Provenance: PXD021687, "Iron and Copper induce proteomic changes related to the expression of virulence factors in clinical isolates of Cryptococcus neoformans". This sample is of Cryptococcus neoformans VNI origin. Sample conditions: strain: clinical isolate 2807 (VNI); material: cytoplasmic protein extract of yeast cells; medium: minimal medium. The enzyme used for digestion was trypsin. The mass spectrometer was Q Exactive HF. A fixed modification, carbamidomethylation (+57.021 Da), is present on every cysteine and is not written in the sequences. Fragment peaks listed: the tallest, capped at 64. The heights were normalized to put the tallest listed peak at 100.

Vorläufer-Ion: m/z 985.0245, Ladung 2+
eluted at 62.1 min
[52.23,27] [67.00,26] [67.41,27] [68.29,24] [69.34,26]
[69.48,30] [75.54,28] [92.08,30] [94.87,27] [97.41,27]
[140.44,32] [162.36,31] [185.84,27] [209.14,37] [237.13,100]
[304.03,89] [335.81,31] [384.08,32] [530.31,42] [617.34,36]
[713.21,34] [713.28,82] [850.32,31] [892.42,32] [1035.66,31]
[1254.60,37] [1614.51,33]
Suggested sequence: HVGQNLQDHPILSHVFK
Conf.: 90%
Formula: C89H137N27O24; Theoretical neutral mass: 1968.0330 Da; Error: +0.7 ppm; Source protein: Glucose-methanol-choline oxidoreductase (CNAG_05258, J9VS38); Residues: 306-322; Precursor neutral mass: 1968.034 Da
Identified fragments: b2 = 237.13, y4 = 530.31, a2 = 209.14, y5 = 617.34, b8 = 892.42